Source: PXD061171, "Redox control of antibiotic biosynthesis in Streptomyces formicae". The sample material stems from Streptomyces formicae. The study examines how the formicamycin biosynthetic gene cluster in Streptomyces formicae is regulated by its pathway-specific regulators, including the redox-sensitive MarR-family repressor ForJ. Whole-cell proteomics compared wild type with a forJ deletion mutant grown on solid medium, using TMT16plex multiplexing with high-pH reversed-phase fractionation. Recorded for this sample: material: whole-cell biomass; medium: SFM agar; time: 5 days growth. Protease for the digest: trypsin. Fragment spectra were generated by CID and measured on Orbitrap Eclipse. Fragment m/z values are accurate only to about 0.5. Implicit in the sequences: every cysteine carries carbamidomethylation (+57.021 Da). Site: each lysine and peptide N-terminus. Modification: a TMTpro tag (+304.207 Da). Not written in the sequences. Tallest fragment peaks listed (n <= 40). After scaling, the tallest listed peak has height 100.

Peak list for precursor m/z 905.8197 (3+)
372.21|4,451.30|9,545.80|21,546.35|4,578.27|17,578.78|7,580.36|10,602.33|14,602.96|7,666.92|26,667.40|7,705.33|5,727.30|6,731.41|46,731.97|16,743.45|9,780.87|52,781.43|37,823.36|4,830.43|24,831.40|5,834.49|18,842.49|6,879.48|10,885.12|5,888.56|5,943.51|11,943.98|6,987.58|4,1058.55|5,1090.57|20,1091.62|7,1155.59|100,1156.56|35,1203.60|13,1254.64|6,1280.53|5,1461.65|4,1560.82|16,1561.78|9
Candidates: {"SEVEELVLEEVPDISYEK": "high, 99%"}
Modifications: only the fixed ones
Elemental formula: C109[13C]14H197N21[15N]4O42
Theoretical neutral mass: 2714.4399 Da
Precursor mass error: -1.0 ppm
Bond coverage: 11 of 17
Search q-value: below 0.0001
From protein: AAA ATPase forming ring-shaped complexes (arc, A0A291Q4L0)
Precursor neutral mass: 2714.437 Da
Fragment matches:
* 372.21 = y3++
* 451.30 = y1
* 545.80 = b7++
* 578.27 = y7++
* 580.36 = y2
* 602.33 = b3-H2O
* 666.92 = b9++
* 731.41 = b10++ or b4-H2O
* 743.45 = y3
* 780.87 = b11++
* 830.43 = y4
* 831.40 = y4 iso1
* 943.51 = y5
* 943.98 = b14++
* 1058.55 = y6
* 1090.57 = b7
* 1091.62 = b7 iso1
* 1155.59 = y7
* 1156.56 = y7 iso1
* 1203.60 = b8
* 1254.64 = y8
* 1461.65 = b10
* 1560.82 = b11
* 1561.78 = b11 iso1